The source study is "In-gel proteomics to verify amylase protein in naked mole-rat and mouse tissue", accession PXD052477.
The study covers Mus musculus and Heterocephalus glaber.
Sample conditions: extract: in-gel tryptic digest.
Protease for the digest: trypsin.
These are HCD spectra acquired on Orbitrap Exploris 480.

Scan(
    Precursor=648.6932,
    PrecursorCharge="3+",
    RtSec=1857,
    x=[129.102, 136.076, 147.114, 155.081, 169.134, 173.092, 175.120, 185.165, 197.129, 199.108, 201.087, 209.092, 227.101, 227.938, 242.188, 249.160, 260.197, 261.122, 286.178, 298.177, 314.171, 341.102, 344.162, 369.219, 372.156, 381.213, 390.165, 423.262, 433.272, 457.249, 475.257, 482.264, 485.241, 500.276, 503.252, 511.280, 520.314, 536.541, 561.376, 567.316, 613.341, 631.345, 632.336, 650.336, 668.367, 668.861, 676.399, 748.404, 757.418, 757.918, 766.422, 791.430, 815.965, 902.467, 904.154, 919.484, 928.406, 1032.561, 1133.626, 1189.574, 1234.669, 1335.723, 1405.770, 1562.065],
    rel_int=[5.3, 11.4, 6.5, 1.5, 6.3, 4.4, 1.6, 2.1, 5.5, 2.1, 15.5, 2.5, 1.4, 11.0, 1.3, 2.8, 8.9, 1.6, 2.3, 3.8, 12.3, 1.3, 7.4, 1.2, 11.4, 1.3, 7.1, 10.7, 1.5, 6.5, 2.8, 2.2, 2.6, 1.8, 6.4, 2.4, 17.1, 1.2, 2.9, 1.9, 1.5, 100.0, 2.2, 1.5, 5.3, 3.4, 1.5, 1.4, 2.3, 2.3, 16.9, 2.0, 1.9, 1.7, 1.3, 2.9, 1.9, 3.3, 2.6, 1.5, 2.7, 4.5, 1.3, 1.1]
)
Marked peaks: 129.102 y_1-H2O+ | 147.114 y_1+ | 173.092 a_2+ | 201.087 b_2+ | 286.178 a_3+ | 298.177 PVT internal | 314.171 b_3+ | 433.272 y_4+ | 500.276 PVTTT internal | 561.376 y_5+ | 567.316 y_10++ | 668.367 y_12++ | 676.399 y_6+ | 757.418 y_14-H2O++ | 757.918 y_14-NH3++ | 766.422 y_14++ | 791.430 y_7+ | 815.965 y_15++ | 902.467 y_8-NH3+ | 919.484 y_8+ | 1032.561 y_9+ | 1133.626 y_10+ | 1234.669 y_11+ | 1335.723 y_12+
Peptide: AEIVPVTTTIQDDKGTKK
Confidence in the match: secure
Formula: C84H146N22O30 | Precursor mass error: +0.1 ppm | Explained intensity: 29% | Measured neutral mass: 1943.058 Da | Residues the ladder does not order: A1-E2, P5-V6, G15-K17